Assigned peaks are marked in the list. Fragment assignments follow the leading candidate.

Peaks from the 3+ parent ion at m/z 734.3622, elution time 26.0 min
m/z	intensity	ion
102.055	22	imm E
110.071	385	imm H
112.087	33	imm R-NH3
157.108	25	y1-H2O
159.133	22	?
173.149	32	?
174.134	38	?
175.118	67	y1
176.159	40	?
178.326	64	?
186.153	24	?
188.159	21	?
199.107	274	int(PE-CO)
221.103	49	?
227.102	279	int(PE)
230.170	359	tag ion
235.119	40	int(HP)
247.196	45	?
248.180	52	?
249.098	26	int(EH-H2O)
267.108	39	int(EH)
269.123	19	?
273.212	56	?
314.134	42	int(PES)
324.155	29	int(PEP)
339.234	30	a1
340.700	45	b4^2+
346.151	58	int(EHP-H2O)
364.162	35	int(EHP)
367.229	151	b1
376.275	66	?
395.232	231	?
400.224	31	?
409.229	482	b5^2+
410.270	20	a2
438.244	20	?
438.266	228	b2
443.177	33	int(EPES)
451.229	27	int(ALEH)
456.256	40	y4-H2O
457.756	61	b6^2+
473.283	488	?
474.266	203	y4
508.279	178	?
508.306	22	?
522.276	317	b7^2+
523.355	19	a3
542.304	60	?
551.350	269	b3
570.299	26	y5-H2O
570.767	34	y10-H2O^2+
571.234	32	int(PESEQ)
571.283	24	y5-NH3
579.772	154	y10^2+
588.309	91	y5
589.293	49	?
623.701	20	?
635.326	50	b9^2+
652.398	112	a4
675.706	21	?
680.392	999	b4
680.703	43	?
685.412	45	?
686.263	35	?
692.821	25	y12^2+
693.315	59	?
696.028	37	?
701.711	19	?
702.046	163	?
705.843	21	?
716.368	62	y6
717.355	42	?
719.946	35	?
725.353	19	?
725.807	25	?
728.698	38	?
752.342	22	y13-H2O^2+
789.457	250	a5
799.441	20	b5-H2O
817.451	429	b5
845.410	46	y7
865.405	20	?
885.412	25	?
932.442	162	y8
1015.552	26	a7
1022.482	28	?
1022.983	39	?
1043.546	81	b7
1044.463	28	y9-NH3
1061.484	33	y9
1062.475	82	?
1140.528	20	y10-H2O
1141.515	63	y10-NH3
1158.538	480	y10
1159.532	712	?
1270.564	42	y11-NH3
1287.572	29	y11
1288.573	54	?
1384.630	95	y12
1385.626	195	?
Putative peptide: [TMT6plex]-HALEHPEPESEQNGLER - 0.99
Mods: a TMT 6/10/11-plex tag on the N-terminus | Chemical formula: C90[13C]4H146N27[15N]O33 | Calculated monoisotopic mass: 2200.0712 Da | Mass error: -2.9 ppm | Intensity explained: 68% | Bonds covered: 14 of 16 | Observed mass: 2200.065 Da

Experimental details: The analysed material came from Mus musculus. Recorded for this sample: strain: C57BL/6J; material: quadriceps muscle; extract: TiO2 phosphopeptide enrichment (acetyl-lysine flow-through); sex: female; mixed groups: young, aged, aged + Corylin, pooled reference. Peptides were generated by digestion with trypsin. The measurements were made on Orbitrap Fusion Lumos.